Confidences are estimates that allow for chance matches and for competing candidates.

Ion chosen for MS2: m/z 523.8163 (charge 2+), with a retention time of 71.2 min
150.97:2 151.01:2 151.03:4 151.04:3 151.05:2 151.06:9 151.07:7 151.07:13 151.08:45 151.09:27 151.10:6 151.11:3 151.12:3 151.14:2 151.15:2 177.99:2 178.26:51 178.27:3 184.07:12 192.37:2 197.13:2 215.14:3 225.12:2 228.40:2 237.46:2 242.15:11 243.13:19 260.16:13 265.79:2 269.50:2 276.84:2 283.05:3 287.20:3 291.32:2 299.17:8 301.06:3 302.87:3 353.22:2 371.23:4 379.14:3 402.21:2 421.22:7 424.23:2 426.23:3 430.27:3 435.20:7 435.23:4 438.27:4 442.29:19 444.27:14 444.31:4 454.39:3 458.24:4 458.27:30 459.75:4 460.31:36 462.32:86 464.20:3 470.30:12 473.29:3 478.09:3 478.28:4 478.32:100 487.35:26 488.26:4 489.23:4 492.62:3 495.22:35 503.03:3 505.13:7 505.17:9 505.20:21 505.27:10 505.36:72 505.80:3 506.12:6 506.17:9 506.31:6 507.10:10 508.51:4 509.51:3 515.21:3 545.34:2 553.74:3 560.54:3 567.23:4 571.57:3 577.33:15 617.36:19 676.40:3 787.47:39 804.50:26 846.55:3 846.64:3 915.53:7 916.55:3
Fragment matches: a2 at 215.14; b2-H2O at 225.12; y2-H2O at 242.15; b2 at 243.13; y2 at 260.16; b3-H2O at 353.22; b3 at 371.23; y4 at 430.27; b8++ at 458.27; b4 at 470.30; y5 at 577.33; b5 at 617.36; b7 at 787.47; y7 at 804.50; b8 at 915.53
Assignment: LEKVFGIQL [99%]
Modified residues: none
Chemical formula: C50H83N11O13
Cleavages seen: 6 of 8
Protein: Melanoma-associated antigen D2 (MAGED2, Q9UNF1)
Organism: Homo sapiens
Neutral mass: 1045.618 Da
Stretches of unproven order: L1-E2, G6-I7

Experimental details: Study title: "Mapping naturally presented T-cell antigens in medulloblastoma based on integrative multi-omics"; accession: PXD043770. Material from Homo sapiens was analysed. Experimental condition: material: brain tumor tissue; clinical group: medulloblastoma; extract: HLA class I immunoprecipitation (W6/32). Sample preparation did not include digestion with a protease. Fragmentation: CID; instrument: Orbitrap Fusion Lumos.